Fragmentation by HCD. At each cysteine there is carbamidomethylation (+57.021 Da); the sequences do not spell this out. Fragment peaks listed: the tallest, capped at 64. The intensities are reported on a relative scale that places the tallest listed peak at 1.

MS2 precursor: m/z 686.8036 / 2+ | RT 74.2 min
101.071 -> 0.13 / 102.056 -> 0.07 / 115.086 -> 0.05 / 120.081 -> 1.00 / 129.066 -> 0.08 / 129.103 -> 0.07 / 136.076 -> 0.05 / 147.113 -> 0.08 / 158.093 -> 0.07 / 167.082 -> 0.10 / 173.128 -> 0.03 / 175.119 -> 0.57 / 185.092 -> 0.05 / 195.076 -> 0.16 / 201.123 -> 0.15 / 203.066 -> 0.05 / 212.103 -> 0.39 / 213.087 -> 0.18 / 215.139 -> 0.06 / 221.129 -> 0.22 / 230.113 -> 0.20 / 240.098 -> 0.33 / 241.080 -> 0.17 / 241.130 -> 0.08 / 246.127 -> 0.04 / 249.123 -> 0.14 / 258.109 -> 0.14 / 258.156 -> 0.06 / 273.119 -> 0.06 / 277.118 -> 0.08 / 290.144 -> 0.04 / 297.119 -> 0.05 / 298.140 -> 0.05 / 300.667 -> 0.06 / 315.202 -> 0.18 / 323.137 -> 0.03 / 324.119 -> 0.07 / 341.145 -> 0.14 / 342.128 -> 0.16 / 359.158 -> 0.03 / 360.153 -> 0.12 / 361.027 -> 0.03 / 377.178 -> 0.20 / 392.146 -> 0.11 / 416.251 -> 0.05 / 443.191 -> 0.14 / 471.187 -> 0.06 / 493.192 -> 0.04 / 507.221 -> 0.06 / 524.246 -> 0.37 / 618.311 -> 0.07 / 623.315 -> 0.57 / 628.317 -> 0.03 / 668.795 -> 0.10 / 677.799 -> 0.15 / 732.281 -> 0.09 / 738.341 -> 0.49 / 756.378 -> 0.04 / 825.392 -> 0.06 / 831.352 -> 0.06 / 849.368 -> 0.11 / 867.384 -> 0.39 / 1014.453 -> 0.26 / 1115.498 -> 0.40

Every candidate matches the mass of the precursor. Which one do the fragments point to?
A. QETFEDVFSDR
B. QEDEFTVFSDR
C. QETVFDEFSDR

The answer is A. Matching the b and y ions to the spectrum gives 12 for A, 8 for B and 9 for C.

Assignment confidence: very high, 99%
Peaks accounted for:
101.071: a1
102.056: imm(E)
120.081: imm(F)
158.093: y1-NH3
175.119: y1
203.066: internal-SD
221.129: internal-TF-CO
230.113: a2
240.098: b2-H2O
241.080: b2-NH3
249.123: internal-TF
258.109: b2
273.119: y2-NH3
277.118: internal-FE
290.144: y2
341.145: b3-H2O
342.128: b3-NH3
359.158: b3
360.153: y3-NH3
377.178: y3
392.146: internal-FED
493.192: internal-TFED
507.221: y4-NH3
524.246: y4
623.315: y5
677.799: parent-H2O++
732.281: b6-H2O
738.341: y6
831.352: b7-H2O
849.368: b7
867.384: y7
1014.453: y8
1115.498: y9